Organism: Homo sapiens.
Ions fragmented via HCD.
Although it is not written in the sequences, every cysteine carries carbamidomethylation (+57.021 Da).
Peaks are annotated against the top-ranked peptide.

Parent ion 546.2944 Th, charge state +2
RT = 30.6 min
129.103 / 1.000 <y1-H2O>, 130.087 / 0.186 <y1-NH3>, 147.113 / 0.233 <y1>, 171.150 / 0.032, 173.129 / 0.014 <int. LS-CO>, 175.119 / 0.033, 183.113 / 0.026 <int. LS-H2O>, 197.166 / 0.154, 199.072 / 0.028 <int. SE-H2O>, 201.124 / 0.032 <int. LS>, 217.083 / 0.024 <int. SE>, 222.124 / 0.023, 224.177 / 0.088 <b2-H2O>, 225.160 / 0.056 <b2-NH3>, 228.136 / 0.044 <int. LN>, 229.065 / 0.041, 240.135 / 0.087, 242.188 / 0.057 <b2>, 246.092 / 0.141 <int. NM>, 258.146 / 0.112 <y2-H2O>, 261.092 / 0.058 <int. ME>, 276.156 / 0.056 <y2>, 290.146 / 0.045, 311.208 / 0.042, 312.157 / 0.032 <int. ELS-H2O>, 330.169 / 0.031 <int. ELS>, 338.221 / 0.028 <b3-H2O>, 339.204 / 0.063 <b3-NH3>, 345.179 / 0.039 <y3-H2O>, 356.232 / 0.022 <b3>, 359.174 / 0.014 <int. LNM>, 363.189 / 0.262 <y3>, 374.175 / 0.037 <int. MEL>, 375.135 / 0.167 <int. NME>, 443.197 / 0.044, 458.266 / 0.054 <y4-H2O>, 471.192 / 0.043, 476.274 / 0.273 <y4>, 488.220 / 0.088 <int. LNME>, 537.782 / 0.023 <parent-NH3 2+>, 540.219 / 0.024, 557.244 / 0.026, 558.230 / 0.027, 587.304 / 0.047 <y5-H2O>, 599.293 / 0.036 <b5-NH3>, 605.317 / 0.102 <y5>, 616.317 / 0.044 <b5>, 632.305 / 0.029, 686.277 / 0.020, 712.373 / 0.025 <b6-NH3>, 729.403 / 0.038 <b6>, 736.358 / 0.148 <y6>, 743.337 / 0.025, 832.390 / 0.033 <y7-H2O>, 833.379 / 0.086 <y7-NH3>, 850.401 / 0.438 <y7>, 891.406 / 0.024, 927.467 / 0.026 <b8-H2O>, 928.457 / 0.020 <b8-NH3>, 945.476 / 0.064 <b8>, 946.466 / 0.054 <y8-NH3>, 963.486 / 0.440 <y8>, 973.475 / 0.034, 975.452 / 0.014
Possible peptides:
- KLNMELSEK 0.99
Molecular formula: C46H82N12O16S
Calculated mass: 1090.5692 Da
Precursor mass error: +4.6 ppm
Source protein: Endoplasmic reticulum resident protein 29 (ERP29, P30040)
Protein's organism: Homo sapiens
Order taken from the database: none